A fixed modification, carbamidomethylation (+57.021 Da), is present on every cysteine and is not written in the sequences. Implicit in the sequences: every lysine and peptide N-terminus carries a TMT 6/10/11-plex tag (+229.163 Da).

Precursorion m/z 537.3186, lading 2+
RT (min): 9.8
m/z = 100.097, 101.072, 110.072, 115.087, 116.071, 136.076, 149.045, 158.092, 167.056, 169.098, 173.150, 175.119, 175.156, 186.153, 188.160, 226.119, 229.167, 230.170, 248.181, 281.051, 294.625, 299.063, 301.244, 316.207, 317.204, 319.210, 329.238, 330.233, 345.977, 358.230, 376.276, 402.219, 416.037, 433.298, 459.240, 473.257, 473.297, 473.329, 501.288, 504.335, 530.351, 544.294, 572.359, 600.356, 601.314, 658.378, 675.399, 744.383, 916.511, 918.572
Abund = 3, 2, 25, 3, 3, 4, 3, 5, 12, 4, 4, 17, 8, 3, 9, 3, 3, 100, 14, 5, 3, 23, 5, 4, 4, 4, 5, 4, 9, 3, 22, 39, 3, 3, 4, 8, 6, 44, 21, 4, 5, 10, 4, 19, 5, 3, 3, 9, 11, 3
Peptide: DGAAGPK
Certainty: 98%
Modifications: only the fixed ones
Theoretical neutral mass: 1072.6283 Da
Mass error: -5.2 ppm
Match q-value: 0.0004
From protein: Chihuahua (col1a1a, Q6U1J5)
Residues: 1011-1017
Protein's organism: Danio rerio
Residues whose order the peaks leave open: D1-G2
Fragment ions: int(AGP) 226.119, intact tag 230.170, a1 317.204, y1 376.276, b2 402.219, b3 473.257, y2 473.329, y3 530.351, b4 544.294, b5 601.314

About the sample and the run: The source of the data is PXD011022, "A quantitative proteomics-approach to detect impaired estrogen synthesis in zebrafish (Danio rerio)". The sample originates from Danio rerio. The protein sample was treated with trypsin for digestion. Measured on Q Exactive.